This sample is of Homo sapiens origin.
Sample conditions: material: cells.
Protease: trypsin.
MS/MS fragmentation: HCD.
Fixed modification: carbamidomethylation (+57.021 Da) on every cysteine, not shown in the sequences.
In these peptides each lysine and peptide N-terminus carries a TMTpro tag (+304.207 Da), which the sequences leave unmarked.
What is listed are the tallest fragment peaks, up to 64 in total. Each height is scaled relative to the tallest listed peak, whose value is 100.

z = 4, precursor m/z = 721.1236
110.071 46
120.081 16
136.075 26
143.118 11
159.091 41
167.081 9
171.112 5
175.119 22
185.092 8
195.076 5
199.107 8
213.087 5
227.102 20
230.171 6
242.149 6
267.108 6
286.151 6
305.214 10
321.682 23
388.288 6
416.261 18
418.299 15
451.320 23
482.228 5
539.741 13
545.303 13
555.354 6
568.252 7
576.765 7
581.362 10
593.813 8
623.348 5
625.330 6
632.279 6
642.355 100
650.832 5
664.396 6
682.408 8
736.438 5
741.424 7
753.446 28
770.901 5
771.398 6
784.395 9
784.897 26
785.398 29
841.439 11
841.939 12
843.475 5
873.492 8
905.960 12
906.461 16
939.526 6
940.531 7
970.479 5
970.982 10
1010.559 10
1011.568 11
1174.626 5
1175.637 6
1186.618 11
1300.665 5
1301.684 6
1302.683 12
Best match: LYTAWAYQHELEETTVPEIQR (confidence 99%)
PTMs: only the fixed ones
Calculated mass: 2880.4619 Da
Error: +1.2 ppm
Backbone bonds with an ion: 13 of 20
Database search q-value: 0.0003
From protein: Pre-mRNA-splicing factor ATP-dependent RNA helicase DHX16 (DHX16, O60231)
Location: 737-757
Measured neutral mass: 2880.465 Da
Order not shown by the fragments: Y7-Q8, H9-E10, L11-T15, I19-Q20
Peak labels: y(5) (642.355), immonium H (110.071), immonium W (159.091), b(4) (753.446), immonium Y (136.075), y(5)++ (321.682), y(1) (175.119), internal-PE (227.102), y(3) (416.261), b(1) (418.299), y(4) (545.303), b(6) 13C (1011.568), intact tag (305.214), b(2) (581.362), b(6) (1010.559), b(10)++ (784.395), internal-PE-CO (199.107), b(3) (682.408), y(6) (741.424), b(5) 13C (940.531), y(2)-NH3 (286.151), internal-IQ (242.149), b(5) (939.526), internal-HE (267.108), y(5)-NH3 (625.330), b(8) (1301.684), b(3)-H2O (664.396)